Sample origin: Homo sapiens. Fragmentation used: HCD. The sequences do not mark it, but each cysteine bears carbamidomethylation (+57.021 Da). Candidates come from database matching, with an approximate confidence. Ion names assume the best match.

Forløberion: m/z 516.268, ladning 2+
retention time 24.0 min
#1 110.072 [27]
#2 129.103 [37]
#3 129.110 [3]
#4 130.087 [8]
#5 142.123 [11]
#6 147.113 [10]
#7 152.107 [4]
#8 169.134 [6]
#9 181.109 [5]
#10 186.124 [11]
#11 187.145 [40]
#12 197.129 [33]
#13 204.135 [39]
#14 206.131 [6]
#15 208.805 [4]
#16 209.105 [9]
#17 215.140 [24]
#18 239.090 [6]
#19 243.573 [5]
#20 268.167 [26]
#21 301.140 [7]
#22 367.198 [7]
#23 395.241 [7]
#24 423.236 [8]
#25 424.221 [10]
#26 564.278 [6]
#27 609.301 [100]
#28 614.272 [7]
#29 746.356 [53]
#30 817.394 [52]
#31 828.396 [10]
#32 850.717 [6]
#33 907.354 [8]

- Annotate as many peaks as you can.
  147.113 (y1 +K), 204.135 (y2 +G), 367.198 (y3 +Y), 424.221 (y4 +G), 609.301 (y6 +GQ), 746.356 (y7 +H), 817.394 (y8 +A), 215.140 (b2 +LT), 423.236 (b4 +AH), 828.396 (b8), 129.103 (y1-H2O), 130.087 (y1-NH3), 186.124 (y2-H2O), 197.129 (b2-H2O), 268.167 (b3-H2O), 187.145 (a2), 395.241 (a4), 181.109 (int AH-CO), 209.105 (int AH), 110.072 (H immonium)

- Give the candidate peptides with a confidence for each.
  LTAHGQGYGK
Confidence: 0.99

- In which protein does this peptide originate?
  Trafficking protein particle complex subunit 12 (TRAPPC12, Q8WVT3), residues 404 to 413.